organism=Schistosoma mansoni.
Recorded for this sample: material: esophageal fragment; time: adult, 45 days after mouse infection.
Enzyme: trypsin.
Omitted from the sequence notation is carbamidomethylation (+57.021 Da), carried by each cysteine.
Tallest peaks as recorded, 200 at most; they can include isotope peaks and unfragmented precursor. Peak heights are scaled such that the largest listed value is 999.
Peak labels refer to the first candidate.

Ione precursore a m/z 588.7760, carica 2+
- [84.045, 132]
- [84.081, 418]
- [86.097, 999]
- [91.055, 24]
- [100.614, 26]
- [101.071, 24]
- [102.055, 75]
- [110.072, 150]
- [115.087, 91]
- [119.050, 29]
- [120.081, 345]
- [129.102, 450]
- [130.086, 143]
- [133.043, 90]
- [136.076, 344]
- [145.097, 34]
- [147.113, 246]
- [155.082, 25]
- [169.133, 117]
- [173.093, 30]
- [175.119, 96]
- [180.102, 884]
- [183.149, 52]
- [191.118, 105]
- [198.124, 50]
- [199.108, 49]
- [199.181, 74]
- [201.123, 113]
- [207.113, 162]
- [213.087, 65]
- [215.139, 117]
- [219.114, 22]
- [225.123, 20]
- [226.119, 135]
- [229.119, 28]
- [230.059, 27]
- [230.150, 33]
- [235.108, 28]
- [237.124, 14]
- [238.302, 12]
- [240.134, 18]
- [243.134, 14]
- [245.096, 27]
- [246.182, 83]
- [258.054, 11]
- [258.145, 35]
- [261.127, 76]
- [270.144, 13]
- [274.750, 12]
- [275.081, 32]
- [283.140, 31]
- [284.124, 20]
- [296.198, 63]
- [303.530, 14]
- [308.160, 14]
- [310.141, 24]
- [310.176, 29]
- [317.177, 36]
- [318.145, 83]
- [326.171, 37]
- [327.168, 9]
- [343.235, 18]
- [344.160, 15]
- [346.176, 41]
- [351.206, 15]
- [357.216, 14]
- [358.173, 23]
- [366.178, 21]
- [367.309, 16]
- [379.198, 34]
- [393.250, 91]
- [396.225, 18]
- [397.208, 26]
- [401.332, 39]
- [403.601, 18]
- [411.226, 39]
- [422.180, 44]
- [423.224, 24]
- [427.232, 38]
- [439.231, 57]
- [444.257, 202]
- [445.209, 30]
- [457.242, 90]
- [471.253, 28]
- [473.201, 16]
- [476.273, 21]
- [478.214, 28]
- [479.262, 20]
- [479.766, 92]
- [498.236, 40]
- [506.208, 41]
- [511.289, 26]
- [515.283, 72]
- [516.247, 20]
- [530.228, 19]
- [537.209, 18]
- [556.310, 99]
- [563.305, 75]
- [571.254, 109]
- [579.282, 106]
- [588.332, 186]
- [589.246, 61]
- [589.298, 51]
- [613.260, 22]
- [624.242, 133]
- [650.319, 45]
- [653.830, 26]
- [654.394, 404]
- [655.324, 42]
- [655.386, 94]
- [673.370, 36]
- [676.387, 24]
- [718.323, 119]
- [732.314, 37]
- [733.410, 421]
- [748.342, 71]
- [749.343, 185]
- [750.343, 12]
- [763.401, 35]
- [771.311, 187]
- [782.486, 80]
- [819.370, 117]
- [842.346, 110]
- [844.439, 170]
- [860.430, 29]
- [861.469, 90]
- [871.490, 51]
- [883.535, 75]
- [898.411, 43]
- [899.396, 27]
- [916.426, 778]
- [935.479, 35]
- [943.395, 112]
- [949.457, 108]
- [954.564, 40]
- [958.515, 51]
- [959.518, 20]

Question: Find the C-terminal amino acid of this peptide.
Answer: Lysine, written K.

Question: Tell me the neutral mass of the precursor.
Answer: 1175.537 Da, from (m/z − 1.00728) × 2.

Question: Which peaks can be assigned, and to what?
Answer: y1 +K at 147.113; y2 +Y at 310.176; y3 +T at 411.226; y4 +C at 571.254; y5 +F at 718.323; y6 +T at 819.370; y7 +P at 916.426; b2 +IM(ox) at 261.127; y1-H2O at 129.102; y1-NH3 at 130.086; y7-H2O at 898.411; y7-NH3 at 899.396; int(PTF) at 346.176; int(PTFC) at 506.208; Imm-K-NH3 at 84.081; Imm-L/I at 86.097; Imm-F at 120.081; Imm-C(cam) at 133.043; Imm-Y at 136.076

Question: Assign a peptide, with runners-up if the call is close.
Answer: IM(ox)PTFCTYK (near certain, 99%)
Probable second peptide in the scan: DNKVVVPPDYGNTATKPIPATR (4+, m/z 589.07): y1 at 175.119; b3 at 358.173; y4 at 444.257; b4 at 457.242; b5 at 556.310; y6 at 654.394; y7 at 782.486; y8 at 883.535